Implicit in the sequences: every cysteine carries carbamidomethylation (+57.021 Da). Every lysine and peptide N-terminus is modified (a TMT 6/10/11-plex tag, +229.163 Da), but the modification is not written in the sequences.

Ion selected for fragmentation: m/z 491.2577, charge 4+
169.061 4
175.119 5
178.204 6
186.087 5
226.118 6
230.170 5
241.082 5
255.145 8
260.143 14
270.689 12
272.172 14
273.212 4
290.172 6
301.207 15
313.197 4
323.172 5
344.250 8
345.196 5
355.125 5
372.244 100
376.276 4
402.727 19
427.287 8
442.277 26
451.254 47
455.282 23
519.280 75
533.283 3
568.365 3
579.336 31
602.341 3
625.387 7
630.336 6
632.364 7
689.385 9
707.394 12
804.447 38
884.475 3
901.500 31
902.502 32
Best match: AAM(ox)LGQEDPPQHGLPR
Certainty: confident
Monoisotopic mass: 1960.9992 Da | Precursor mass error: +1.3 ppm | Share of listed intensity explained: 89% | Bond coverage: 12 of 15 | Source protein: Fatty acid synthase (Fasn, P19096) | Protein's organism: Mus musculus | Residues whose order the peaks leave open: Q6-D8, G13-L14
Peak annotations: 175.12 y1, 272.17 y2, 442.28 y4, 579.34 y5, 290.17 y5(2+), 707.39 y6, 804.45 y7, 402.73 y7(2+), 901.50 y8, 451.25 y8(2+), 301.21 b1, 372.24 b2, 519.28 b3, 632.36 b4, 689.39 b5, 255.15 y2-17, 884.48 y8-17, 455.28 b3-64, 568.37 b4-64, 625.39 b5-64, 273.21 a1, 344.25 a2, 186.09 int(GQ), 226.12 int(PQ), 323.17 int(PPQ), 533.28 int(PQHGL), 630.34 int(PPQHGL), 230.17 cleaved tag, 902.50 y8 iso1

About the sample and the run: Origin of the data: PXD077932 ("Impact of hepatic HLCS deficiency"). Organism: Mus musculus. Sample details: run type: fraction series; material: liver; genotype: Hlcs floxed; time: 24 h fasted; tmt mix: eGFP-injected control and iCre-injected Hlcs liver knockout; fraction: 22. Proteolysis: trypsin. Tandem mass spectra were obtained on Orbitrap Fusion Lumos by means of HCD fragmentation.